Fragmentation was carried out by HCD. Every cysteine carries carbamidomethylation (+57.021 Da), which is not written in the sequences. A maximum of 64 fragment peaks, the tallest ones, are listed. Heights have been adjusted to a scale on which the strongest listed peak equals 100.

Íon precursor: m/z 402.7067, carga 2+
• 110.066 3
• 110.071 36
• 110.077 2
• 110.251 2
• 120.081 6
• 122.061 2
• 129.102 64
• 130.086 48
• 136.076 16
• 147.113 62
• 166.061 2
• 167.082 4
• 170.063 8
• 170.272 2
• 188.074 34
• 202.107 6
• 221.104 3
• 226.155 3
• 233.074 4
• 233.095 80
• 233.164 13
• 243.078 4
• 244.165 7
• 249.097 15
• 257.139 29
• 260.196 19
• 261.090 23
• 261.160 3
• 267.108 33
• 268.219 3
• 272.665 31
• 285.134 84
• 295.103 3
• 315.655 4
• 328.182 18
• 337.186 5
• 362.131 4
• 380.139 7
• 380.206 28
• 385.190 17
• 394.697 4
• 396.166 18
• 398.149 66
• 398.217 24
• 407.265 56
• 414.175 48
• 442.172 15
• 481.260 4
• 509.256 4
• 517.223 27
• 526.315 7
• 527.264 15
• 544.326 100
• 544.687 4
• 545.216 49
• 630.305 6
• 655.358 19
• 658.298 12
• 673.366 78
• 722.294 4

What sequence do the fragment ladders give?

The precursor appears at m/z 402.7067 with charge 2+; its neutral mass is 803.399 Da.

The y series goes from the C-terminus, and its starting value is water plus a proton (19.018):
y1 147.113: +128.095 = K
y2 260.196: +113.083 = L/I
y3 407.265: +147.069 = F
y4 544.326: +137.061 = H
y5 673.366: +129.040 = E
From the end of the y ladder to the whole peptide (MH+): 131.04 = M

b ladder, starting at 1.007 for a proton, read from the N-terminus:
b2 261.090: +260.083 = tentatively E + M, order unknown
b3 398.149: +137.059 = H
b4 545.216: +147.067 = F
b5 658.298: +113.082 = L/I
MH+ minus water minus the last b ion: 128.10 = K

Peptide: MEHFIK | calculated mass: 803.400 Da. The masses do not tell L from I, so that choice is not read from the ladders.

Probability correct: 98%
Ion assignments:
147.113: y1
260.196: y2
407.265: y3
544.326: y4
272.665: y4++
673.366: y5
337.186: y5++
261.090: b2
398.149: b3
545.216: b4
658.298: b5
129.102: y1-H2O
130.086: y1-NH3
526.315: y4-H2O
655.358: y5-H2O
328.182: y5-H2O++
243.078: b2-H2O
380.139: b3-H2O
233.095: a2
517.223: a4
630.305: a5
233.164: internal-FI-CO
249.097: internal-EH-H2O
257.139: internal-HF-CO
261.160: internal-FI
267.108: internal-EH
285.134: internal-HF
396.166: internal-EHF-H2O
398.217: internal-HFI
414.175: internal-EHF
527.264: internal-EHFI
110.071: immonium H
120.081: immonium F